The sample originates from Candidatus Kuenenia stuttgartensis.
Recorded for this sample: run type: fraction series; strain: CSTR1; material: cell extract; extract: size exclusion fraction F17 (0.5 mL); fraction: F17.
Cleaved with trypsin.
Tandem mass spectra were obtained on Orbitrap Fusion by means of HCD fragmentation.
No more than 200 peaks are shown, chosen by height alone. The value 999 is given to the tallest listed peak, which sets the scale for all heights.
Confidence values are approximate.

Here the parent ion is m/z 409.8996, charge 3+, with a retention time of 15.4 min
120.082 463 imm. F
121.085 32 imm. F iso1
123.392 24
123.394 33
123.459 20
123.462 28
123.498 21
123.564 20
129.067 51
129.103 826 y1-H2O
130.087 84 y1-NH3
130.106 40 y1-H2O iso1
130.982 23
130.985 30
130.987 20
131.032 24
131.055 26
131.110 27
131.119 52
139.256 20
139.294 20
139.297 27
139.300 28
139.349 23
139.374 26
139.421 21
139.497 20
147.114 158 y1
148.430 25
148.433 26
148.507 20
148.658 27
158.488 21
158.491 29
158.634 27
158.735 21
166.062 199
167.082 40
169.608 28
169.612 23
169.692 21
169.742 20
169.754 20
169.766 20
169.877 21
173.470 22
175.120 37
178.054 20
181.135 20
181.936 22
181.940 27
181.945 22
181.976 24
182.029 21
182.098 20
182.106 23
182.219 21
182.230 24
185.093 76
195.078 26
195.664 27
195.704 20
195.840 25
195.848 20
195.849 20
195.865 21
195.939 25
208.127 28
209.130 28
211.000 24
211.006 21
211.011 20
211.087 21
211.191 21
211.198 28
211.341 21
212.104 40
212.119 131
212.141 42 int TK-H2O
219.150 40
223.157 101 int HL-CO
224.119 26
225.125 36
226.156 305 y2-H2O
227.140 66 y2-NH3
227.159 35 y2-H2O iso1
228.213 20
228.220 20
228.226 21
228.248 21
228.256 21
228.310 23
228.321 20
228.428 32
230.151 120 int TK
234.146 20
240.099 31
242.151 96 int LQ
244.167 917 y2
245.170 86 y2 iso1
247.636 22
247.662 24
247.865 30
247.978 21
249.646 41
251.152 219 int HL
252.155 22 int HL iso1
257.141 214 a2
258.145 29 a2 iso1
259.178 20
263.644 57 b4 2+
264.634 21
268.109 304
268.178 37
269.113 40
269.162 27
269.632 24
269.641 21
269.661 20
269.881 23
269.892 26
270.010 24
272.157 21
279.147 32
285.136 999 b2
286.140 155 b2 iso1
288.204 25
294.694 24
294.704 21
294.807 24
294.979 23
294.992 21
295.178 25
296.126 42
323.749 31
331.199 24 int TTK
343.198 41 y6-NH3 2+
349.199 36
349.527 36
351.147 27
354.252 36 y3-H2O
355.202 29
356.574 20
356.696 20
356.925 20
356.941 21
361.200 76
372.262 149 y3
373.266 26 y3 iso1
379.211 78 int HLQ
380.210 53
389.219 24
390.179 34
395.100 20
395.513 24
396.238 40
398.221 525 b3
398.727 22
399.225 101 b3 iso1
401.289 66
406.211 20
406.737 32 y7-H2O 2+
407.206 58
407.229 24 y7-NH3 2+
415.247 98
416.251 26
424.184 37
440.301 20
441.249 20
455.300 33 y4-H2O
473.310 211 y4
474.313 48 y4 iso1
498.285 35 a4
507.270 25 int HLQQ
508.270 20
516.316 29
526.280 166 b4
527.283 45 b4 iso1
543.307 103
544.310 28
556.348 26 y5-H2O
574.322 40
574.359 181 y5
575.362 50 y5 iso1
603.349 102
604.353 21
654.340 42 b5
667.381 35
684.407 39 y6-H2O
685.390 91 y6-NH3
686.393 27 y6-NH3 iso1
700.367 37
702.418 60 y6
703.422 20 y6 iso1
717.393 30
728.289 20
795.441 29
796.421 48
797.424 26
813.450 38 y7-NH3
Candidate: FHLQQTTKPK (prob. 99%)
Mass error: -0.2 ppm
Bonds covered: 8 of 9
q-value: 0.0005